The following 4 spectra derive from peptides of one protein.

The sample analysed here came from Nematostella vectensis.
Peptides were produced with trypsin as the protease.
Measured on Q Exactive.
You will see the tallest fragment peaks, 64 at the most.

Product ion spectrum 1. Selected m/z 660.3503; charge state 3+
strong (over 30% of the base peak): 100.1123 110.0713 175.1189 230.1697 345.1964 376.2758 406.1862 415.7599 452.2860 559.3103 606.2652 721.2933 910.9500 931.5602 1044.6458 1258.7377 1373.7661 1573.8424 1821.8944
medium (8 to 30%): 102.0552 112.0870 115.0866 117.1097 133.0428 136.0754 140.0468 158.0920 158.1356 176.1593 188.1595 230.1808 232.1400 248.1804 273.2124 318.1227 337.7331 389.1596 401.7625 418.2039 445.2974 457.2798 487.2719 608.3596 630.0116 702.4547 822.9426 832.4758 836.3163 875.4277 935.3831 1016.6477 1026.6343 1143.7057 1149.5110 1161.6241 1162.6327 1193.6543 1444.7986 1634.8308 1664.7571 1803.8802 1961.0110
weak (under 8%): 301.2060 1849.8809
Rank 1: [+229.1629]-DK[+229.1629]QTLVDDAEAC[+57.0215]R
Est. probability: 0.99
Peak identities: y1 175.1189; y3 406.1862; y5 606.2652; y6 721.2933; y7 836.3163; y8 935.3831; y10 1149.5110; y12 1634.8308; b1 345.1964; b2 702.4547; b3++ 415.7599; b4 931.5602; b5 1044.6458; b6 1143.7057; b7 1258.7377; b8 1373.7661; b9 1444.7986; b10 1573.8424; b11++ 822.9426; y1-NH3 158.0920; y2-NH3 318.1227; y3-NH3 389.1596; b4-H2O++ 457.2798; b5-H2O 1026.6343; a5 1016.6477; imm E 102.0552; imm R-NH3 112.0870; imm C(cam) 133.0428; whole tag 230.1697

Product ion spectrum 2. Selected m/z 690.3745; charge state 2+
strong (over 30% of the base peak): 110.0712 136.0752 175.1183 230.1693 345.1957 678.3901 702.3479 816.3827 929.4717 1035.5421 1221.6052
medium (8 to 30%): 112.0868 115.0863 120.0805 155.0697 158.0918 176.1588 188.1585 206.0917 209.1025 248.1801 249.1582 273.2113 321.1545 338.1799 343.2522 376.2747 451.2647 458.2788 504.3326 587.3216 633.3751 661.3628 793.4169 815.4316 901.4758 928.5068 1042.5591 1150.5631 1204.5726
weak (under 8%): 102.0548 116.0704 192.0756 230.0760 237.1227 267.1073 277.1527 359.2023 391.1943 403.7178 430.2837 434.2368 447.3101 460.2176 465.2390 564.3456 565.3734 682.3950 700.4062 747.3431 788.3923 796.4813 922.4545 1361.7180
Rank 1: [+229.1629]-DLEDNLLYR
Est. probability: 0.99
Peak identities: y1 175.1183; y2 338.1799; y3 451.2647; y4 564.3456; y5 678.3901; y6 793.4169; y7 922.4545; y8 1035.5421; b1 345.1957; b2 458.2788; b3 587.3216; b4 702.3479; b5 816.3827; b6 929.4717; b7 1042.5591; y1-NH3 158.0918; y2-NH3 321.1545; y3-NH3 434.2368; y5-NH3 661.3628; a2 430.2837; a5 788.3923; a6 901.4758; int(DN) 230.0760; int(LY-CO) 249.1582; int(LY) 277.1527; imm E 102.0548; imm R-NH3 112.0868; imm Y 136.0752; whole tag 230.1693

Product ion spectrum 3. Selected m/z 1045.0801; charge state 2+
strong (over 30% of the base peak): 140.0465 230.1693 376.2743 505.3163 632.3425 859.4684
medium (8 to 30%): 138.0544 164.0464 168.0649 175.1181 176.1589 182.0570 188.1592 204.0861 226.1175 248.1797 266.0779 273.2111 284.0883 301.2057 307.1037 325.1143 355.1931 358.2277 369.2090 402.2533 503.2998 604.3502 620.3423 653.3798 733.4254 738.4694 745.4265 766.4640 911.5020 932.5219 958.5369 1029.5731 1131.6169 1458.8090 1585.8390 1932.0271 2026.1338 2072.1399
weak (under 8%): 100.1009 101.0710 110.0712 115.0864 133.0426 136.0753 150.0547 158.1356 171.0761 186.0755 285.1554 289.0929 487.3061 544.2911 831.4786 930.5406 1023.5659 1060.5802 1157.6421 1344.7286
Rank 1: [+229.1629]-ATTELNVAQAQLDEK[+229.1629]
Est. probability: 0.99
Peak identities: y1 376.2743; y2 505.3163; y3 620.3423; y4 733.4254; y6 932.5219; y7 1060.5802; y8 1131.6169; y10 1344.7286; b1 301.2057; b2 402.2533; b3 503.2998; b4 632.3425; b5 745.4265; b6 859.4684; b7 958.5369; b8 1029.5731; b9 1157.6421; y2-H2O 487.3061; a1 273.2111; a4 604.3502; a6 831.4786; a7 930.5406; int(NVA) 285.1554; imm Q 101.0710; whole tag 230.1693

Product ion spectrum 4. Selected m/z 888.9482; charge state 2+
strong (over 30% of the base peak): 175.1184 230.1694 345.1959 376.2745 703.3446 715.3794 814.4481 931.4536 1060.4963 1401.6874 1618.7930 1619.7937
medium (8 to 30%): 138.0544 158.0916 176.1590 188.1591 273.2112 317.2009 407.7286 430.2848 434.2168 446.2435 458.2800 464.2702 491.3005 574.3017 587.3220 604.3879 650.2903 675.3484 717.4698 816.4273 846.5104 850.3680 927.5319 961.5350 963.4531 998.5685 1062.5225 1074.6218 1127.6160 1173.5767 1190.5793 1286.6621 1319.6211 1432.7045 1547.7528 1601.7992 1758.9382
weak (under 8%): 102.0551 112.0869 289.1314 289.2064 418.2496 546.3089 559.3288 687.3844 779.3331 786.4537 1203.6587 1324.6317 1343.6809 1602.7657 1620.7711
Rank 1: [+229.1629]-DIEQVLAESEQMR
Est. probability: 0.90
Peak identities: y1 175.1184; y3 434.2168; y5 650.2903; y6 779.3331; y7 850.3680; y8 963.4531; y9 1062.5225; y10 1190.5793; y11 1319.6211; y12 1432.7045; b1 345.1959; b2 458.2800; b3 587.3220; b4 715.3794; b5 814.4481; b6 927.5319; b7 998.5685; b8 1127.6160; b10 1343.6809; y1-NH3 158.0916; y2-NH3 289.1314; a1 317.2009; a2 430.2848; a3 559.3288; a4 687.3844; a5 786.4537; imm E 102.0551; imm R-NH3 112.0869; whole tag 230.1694

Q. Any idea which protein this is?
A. Dynein heavy chain 5, axonemal (NEMVEDRAFT_v1g165696, A7S2L5).